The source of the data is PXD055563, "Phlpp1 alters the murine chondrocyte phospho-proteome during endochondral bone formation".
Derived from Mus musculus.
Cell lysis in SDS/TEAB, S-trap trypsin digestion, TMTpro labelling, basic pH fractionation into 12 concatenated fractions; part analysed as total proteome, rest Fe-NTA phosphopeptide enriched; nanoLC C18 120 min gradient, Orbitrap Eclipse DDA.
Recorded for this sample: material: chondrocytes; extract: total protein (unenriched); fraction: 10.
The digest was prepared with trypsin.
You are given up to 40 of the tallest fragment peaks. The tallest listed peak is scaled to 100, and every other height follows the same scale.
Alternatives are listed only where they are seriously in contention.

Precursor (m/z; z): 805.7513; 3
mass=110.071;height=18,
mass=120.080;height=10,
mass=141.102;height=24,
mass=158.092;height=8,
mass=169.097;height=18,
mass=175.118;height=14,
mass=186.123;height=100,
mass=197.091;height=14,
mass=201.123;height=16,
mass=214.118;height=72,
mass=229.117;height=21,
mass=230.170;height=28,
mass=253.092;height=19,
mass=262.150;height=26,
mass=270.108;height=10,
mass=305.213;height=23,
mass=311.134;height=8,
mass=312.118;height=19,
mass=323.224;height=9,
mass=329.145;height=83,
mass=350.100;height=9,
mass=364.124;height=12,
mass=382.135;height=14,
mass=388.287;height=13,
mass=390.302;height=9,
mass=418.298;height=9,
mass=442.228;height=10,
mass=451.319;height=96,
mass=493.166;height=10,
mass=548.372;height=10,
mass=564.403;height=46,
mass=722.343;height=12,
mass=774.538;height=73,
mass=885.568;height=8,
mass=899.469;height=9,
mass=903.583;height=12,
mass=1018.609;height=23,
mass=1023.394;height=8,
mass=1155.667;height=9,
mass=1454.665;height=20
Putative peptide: NVDLLSDM[Oxidation]VQEHDEPILK[TMTpro] (strong, 95%)
Mods: oxidation on M8 and a TMTpro tag on K18; Chemical formula: C98[13C]7H172N24[15N]2O36S; Precursor mass error: -0.1 ppm; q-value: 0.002; Organism: Mus musculus; Order not fixed by the main ion series: N1-V2, L5-E11, P15-I16
Ion assignments: 451.319: y1; 564.403: y2; 774.538: y4; 903.583: y5; 1018.609: y6; 1155.667: y7; 214.118: b2; 329.145: b3; 442.228: b4; 885.568: y5-H2O; 197.091: b2-NH3; 311.134: b3-H2O; 312.118: b3-NH3; 186.123: a2; 201.123: int LS; 229.117: int DL; 253.092: int HD; 350.100: int SDM[Oxidation]; 364.124: int EHD-H2O; 382.135: int EHD; 110.071: imm. H; 305.213: intact tag